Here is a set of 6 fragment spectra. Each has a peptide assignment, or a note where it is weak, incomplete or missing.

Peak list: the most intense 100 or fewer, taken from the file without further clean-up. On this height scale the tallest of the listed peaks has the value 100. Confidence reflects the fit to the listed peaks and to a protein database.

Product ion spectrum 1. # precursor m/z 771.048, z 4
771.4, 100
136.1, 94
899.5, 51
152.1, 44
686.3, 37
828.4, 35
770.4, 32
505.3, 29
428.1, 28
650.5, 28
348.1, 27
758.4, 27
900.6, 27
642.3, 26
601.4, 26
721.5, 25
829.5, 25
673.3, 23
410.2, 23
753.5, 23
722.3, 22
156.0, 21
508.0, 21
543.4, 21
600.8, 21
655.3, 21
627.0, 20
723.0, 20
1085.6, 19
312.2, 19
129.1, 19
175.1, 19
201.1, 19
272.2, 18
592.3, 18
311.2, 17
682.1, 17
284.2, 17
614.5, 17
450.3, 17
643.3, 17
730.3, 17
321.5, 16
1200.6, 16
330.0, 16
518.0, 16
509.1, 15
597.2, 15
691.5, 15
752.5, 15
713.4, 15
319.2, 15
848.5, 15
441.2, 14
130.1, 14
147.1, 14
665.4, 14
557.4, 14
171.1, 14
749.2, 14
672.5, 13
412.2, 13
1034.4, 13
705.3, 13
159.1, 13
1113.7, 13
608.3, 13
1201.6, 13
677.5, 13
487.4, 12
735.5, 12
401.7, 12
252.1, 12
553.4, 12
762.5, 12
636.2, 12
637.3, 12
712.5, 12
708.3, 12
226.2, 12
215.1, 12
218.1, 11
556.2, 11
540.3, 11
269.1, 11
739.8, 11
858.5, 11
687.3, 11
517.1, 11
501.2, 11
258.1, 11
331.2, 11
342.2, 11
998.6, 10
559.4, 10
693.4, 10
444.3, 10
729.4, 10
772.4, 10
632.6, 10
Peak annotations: -
Rank 1: no reliable match

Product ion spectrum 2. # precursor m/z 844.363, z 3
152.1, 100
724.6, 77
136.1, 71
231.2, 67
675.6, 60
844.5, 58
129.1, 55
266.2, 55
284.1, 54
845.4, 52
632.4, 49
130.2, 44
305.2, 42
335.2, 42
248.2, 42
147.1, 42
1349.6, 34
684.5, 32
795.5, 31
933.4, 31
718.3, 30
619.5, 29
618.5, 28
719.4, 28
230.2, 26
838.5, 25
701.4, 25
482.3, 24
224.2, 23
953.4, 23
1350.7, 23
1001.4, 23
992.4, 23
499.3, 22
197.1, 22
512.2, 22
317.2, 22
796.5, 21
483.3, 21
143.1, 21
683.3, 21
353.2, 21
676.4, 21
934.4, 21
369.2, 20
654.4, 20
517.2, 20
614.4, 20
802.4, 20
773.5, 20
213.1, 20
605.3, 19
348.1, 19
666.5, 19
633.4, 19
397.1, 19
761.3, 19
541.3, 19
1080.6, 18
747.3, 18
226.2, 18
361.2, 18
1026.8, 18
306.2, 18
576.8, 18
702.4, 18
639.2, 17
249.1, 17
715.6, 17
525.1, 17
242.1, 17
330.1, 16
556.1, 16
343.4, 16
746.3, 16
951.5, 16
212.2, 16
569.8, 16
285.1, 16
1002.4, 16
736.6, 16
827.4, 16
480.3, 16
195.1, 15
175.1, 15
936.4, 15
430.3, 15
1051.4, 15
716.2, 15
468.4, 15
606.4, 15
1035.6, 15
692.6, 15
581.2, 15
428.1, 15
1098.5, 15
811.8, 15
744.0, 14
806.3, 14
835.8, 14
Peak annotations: y(1) +K at 147.1, y(2) +T at 248.2, y(3) +L at 361.2, b(2) +KH at 266.2, b(6) at 716.2, y(1)-H2O at 129.1, y(2)-H2O at 230.2, y(4)-H3PO4 at 430.3, y(5)-H3PO4 at 517.2, y(6)-H3PO4 at 632.4, y(9)-H3PO4 at 951.5, y(10)-H3PO4 at 1098.5, y(13)-H3PO4++ at 675.6, b(3)-H3PO4 at 335.2, b(4)-H2O at 512.2, b(13)-H3PO4++ at 619.5, b(19)-H3PO4++ at 953.4, y(13)++ or b(20)+++ at 724.6, parent-H3PO4+++ at 811.8, parent-H2O+++ at 838.5, y(6)-H3PO4 iso1 at 633.4
Rank 1: KHS(+79.97)PGEITGPGGHFMTSDSS(+79.97)LTK (40%); or KHS(+79.97)PGEITGPGGHFMTSDS(+79.97)SLTK (20%); or KHS(+79.97)PGEITGPGGHFMTS(+79.97)DSSLTK (15%); or KHS(+79.97)PGEIT(+79.97)GPGGHFMTSDSSLTK (10%)

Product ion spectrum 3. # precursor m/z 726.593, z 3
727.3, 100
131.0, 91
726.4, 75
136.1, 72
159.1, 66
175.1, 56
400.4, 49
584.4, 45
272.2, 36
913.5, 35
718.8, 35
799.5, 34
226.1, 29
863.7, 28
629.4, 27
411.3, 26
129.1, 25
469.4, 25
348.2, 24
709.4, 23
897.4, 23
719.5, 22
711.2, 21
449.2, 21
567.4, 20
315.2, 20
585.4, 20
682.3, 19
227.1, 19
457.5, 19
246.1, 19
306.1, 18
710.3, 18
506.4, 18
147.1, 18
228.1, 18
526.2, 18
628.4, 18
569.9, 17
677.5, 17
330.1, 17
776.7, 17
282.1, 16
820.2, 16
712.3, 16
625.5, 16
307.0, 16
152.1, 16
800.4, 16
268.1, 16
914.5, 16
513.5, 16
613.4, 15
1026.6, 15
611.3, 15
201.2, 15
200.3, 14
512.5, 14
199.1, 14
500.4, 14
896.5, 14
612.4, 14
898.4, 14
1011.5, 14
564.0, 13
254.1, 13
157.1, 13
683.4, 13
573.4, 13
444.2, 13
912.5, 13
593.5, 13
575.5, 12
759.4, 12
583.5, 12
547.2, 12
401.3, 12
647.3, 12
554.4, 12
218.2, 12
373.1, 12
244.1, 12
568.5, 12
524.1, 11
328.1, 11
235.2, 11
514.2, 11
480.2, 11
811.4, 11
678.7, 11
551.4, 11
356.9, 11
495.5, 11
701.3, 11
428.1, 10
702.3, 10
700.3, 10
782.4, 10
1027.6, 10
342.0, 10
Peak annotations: y(1) +R at 175.1, y(3) +PK at 400.4, y(4) +S(+79.97) at 567.4, y(5) +D at 682.3, y(7) +SQ at 897.4, y(8) +N at 1011.5, b(2) +SA at 159.1, b(3) +S at 246.1, y(4)-H3PO4 at 469.4, y(7)-H3PO4 at 799.5, y(8)-H3PO4 at 913.5, b(4)-H3PO4 at 315.2, b(6)-H3PO4 at 611.3, a(2) at 131.0, a(3) at 218.2, b(10)++ or y(5)-H3PO4 at 584.4, y(3) iso1 at 401.3, y(7)-H3PO4 iso1 at 800.4, y(7) iso1 at 898.4, y(8)-H3PO4 iso1 at 914.5
Rank 1: SASS(+79.97)DT(+79.97)SEELNSQDS(+79.97)PKR (40%); or SAS(+79.97)SDT(+79.97)SEELNSQDS(+79.97)PKR (20%); or SASS(+79.97)DTS(+79.97)EELNSQDS(+79.97)PKR (15%); or SASSDT(+79.97)S(+79.97)EELNSQDS(+79.97)PKR (10%)

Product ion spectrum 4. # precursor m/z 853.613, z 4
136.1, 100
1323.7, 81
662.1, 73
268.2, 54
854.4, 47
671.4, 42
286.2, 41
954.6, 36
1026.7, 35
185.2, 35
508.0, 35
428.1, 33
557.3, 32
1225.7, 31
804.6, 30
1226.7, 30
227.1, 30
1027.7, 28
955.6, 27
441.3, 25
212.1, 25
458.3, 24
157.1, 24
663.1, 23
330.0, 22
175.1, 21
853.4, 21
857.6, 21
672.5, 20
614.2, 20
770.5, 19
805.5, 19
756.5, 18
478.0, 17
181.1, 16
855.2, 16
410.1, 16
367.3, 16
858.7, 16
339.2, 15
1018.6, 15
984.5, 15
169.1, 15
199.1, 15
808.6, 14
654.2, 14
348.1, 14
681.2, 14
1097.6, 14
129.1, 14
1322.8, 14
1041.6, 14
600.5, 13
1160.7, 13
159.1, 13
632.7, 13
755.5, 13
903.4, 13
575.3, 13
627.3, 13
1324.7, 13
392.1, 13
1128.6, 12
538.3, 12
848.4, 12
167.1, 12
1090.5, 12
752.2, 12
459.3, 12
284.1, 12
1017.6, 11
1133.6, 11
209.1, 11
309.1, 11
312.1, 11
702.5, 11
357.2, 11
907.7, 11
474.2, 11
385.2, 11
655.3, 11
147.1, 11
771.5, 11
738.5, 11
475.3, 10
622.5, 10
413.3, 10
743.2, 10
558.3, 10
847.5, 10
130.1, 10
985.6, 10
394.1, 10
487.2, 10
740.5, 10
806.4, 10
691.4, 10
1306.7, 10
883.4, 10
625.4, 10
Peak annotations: y(1) +R at 175.1, y(3) +PW at 458.3, y(4) +V at 557.3, y(5) +G at 614.2, y(6) +G at 671.4, y(7) +V at 770.5, y(9) +PS at 954.6, y(9)++ at 478.0, y(10) +S at 1041.6, y(11) +S at 1128.6, y(12) +P at 1225.7, y(13) +P at 1322.8, y(13)++ at 662.1, y(3)-NH3 at 441.3, b(6)-H3PO4 at 575.3, b(20)-H2O++ at 1133.6, y(4) iso1 at 558.3, y(6) iso1 at 672.5, y(7) iso1 at 771.5, y(9) iso1 at 955.6, y(12) iso1 at 1226.7
Rank 1: GTPVHT(+79.97)PKES(+79.97)PAGT(+79.97)PNPT(+79.97)PPSSPSVGGVPWR (70%); or GT(+79.97)PVHTPKES(+79.97)PAGT(+79.97)PNPT(+79.97)PPSSPSVGGVPWR (20%); or GT(+79.97)PVHT(+79.97)PKES(+79.97)PAGT(+79.97)PNPTPPSSPSVGGVPWR (5%)

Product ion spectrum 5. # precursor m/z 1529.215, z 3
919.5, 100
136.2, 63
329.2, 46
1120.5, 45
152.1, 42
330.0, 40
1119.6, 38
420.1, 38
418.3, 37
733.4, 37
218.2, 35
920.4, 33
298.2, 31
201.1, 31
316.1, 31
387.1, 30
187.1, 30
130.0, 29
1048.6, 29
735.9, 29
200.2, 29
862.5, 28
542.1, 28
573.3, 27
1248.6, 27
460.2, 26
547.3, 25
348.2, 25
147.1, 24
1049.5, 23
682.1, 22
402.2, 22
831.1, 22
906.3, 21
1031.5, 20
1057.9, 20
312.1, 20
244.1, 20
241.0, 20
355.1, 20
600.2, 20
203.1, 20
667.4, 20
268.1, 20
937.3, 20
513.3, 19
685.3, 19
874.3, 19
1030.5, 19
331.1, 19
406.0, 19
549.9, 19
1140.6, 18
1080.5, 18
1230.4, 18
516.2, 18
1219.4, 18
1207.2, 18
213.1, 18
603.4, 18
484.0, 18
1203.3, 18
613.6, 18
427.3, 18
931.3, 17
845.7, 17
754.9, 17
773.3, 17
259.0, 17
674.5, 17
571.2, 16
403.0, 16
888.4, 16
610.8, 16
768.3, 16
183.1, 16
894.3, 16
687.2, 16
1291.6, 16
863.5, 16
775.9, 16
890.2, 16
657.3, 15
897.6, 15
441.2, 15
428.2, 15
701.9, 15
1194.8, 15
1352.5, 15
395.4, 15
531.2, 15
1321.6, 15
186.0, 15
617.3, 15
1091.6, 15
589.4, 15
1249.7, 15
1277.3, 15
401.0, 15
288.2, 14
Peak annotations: -
Rank 1: no reliable match

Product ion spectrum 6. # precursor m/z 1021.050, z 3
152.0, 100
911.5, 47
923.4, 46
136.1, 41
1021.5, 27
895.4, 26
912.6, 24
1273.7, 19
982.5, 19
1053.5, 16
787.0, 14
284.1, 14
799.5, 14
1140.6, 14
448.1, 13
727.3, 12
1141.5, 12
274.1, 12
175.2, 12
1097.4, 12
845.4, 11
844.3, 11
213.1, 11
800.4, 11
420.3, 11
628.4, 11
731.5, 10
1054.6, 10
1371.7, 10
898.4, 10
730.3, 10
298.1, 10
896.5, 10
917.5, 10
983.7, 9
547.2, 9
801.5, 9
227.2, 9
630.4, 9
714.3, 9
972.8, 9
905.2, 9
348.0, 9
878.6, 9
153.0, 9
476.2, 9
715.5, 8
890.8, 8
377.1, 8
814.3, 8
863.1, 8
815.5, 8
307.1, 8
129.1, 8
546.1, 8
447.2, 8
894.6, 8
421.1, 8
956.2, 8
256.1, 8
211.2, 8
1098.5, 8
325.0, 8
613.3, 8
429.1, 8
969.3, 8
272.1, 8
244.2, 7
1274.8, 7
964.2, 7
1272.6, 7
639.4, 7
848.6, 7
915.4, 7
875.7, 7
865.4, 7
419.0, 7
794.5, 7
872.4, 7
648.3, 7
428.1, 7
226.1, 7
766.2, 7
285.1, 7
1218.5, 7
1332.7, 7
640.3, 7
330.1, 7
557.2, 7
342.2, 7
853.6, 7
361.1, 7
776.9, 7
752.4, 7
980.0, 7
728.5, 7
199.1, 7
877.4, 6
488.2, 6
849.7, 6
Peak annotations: y(1) +R at 175.2, y(2) +V at 274.1, y(5) +QVE at 630.4, y(6) +P at 727.3, y(7) +S at 814.3, y(8) +P at 911.5, y(9) +A at 982.5, y(10) +A at 1053.5, y(11) +S at 1140.6, y(12)++ +H at 639.4, b(2) +SR at 244.2, b(4) +DE at 488.2, y(5)-NH3 at 613.3, y(16)-H3PO4++ at 877.4, y(16)-H2O++ at 917.5, b(2)-H2O at 226.1, b(5)-H3PO4 at 557.2, b(8)-H3PO4 at 844.3, b(16)-H3PO4++ at 956.2, y(8) iso1 at 912.6, y(9) iso1 at 983.7, y(10) iso1 at 1054.6, y(11) iso1 at 1141.5
Rank 1: SRDES(+79.97)ASETS(+79.97)T(+79.97)PS(+79.97)EHSAAPSPQVEVR (25%); or SRDESAS(+79.97)ETS(+79.97)T(+79.97)PS(+79.97)EHSAAPSPQVEVR (20%); or SRDES(+79.97)ASET(+79.97)ST(+79.97)PS(+79.97)EHSAAPSPQVEVR (10%); or SRDESASET(+79.97)S(+79.97)T(+79.97)PS(+79.97)EHSAAPSPQVEVR (5%)

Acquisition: The analysed material came from Mus musculus. Spectra from Orbitrap Fusion Lumos. Fragment tolerance: 0.5 m/z.